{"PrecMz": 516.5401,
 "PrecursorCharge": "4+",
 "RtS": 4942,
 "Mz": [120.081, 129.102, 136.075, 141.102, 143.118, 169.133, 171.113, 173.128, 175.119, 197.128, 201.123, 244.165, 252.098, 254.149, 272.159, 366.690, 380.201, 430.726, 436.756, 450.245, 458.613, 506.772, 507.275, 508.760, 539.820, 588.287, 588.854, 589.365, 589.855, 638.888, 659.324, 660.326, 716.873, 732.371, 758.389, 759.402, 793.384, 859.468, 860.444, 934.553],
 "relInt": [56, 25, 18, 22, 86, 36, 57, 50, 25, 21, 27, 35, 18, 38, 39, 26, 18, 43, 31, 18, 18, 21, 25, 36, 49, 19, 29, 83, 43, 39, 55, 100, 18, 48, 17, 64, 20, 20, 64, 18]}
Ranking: unidentified
Observed mass: 2062.131 Da

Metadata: The proteins were cleaved with trypsin. Fragmentation: HCD; instrument: Orbitrap Exploris 480.